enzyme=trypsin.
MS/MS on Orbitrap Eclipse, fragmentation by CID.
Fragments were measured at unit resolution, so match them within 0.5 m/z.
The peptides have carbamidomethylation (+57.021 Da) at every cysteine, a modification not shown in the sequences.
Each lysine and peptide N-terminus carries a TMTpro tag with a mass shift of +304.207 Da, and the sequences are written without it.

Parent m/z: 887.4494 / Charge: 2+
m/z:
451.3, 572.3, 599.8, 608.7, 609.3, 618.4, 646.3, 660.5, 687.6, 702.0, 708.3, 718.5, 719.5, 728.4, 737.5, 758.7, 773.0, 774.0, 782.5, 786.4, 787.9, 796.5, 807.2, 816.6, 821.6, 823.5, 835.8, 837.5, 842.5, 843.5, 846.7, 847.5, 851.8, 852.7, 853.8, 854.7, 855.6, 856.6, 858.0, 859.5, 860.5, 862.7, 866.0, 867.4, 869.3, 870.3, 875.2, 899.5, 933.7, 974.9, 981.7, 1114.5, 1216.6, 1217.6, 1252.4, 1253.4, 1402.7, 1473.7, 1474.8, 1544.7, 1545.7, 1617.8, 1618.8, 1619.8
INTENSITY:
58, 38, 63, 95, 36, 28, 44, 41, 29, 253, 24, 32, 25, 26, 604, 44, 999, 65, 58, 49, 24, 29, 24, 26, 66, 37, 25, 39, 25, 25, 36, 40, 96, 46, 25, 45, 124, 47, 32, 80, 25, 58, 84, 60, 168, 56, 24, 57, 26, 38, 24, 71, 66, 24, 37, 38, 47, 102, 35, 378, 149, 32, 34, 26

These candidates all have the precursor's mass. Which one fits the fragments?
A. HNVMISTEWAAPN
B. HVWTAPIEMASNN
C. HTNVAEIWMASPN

Choose A, HNVMISTEWAAPN. Count of matched b and y ions: 14 for A, 3 for B and 3 for C.

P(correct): 0.99
Peak annotations: 608.7 [b8++], 702.0 [b9++], 737.5 [b10++], 773.0 [b11++], 786.4 [b4], 899.5 [b5], 1216.6 [b8], 1217.6 [b8 isotope], 1402.7 [b9], 1473.7 [b10], 1474.8 [b10 isotope], 1544.7 [b11], 1545.7 [b11 isotope]